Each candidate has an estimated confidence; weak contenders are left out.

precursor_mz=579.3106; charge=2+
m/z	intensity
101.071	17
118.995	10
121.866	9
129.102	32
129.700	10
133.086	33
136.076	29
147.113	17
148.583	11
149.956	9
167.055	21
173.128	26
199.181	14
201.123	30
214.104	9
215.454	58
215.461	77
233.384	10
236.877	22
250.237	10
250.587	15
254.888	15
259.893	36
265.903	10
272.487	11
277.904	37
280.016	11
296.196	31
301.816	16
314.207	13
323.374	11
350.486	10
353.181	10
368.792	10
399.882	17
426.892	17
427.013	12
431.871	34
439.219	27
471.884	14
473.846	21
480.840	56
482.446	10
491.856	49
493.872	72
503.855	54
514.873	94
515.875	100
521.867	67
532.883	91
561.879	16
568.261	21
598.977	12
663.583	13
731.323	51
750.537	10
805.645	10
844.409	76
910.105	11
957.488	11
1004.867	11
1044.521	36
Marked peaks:
147.113	y1+ +K
439.219	y3+ +YE
568.261	y4+ +E
731.323	y5+ +Y
844.409	y6+ +L
957.488	y7+ +I
1044.521	y8+ +S
201.123	b2+ +LS
314.207	b3+ +I
129.102	y1-H2O+
296.196	b3-H2O+
173.128	a2+
136.076	imm Y
Sequence: LSILYEYEK
Estimated probability: 99%
Modifications: none | Molecular formula: C55H84N10O17 | Precursor error: +4.4 ppm | Explained intensity: 23% | Bonds covered: 7 of 8 | Organism: Synechocystis sp. | Measured neutral mass: 1156.607 Da | Order not fixed by the main ion series: Y7-E8

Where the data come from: Organism(s): Synechocystis sp. PCC 6803. High-density culture, rhamnose induction 24 h, bead lysis, DDM solubilisation, anti-FLAG M2 co-IP, FLAG peptide elution; Lys-C/trypsin digestion, StageTip cleanup; EASY-nLC 1200 C18 36 min gradient, Q Exactive HF DDA top7 HCD. Experimental condition: strain: PCC 6803; material: cells; genotype: wild type with plasmid pVZ322S expressing Slr1079-3xFLAG; treatment: bait: Slr1079-3xFLAG; time: 24 h after rhamnose induction; medium: CD medium (high-density cultivation); extract: anti-FLAG co-immunoprecipitation eluate. Protease used: trypsin. Data were collected on Q Exactive HF. Fragment m/z values are singly charged equivalents where a charge could be assigned, and as recorded otherwise.